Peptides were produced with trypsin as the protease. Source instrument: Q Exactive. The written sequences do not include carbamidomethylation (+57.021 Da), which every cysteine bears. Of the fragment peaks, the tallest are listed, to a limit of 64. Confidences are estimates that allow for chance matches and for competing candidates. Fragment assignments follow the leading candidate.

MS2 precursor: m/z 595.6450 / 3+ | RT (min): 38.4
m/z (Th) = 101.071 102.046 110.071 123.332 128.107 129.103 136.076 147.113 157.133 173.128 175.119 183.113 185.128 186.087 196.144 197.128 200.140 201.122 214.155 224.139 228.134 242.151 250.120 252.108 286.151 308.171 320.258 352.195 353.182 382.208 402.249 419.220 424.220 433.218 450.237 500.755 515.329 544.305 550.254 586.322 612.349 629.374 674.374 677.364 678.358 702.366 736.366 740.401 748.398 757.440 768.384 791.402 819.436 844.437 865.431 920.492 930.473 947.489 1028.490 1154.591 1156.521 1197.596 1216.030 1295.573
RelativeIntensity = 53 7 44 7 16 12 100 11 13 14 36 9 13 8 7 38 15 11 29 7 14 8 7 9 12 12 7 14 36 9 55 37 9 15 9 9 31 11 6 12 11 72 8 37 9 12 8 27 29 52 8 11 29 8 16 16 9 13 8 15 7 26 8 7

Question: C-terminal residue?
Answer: R, that is, arginine.

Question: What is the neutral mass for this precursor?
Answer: The expression (m/z − 1.00728) × 3 evaluates to 1783.913 Da.

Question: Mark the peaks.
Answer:
136.076,imm Y
629.374,y5
402.249,y3
101.071,imm Q
757.440,y6
110.071,imm H
175.119,y1
515.329,y4
740.401,y6-NH3
1197.596,y9
865.431,b7
920.492,y7
433.218,b7++
200.140,int NI-CO
228.134,int NI
352.195,int TIH
173.128,a2
702.366,b6
286.151,y2-NH3
201.122,b2
612.349,y5-NH3
252.108,int HN
424.220,b7-H2O++
183.113,b2-H2O
674.374,a6
736.366,y11++
1028.490,b8

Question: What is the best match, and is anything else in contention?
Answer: VTIHHNYYQNIVQR
Posterior probability: 0.99
Lower-ranked matches: -

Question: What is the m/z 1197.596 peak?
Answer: The ion observed at m/z 1197.596 is y9. It represents the last 9 residues (NYYQNIVQR), charge 1+.

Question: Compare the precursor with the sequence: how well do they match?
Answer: The theoretical value, m/z 595.6445, yields a relative error of +0.8 ppm.

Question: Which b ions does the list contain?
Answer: b2, b6, b7 and b8.

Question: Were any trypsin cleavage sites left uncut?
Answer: There are none.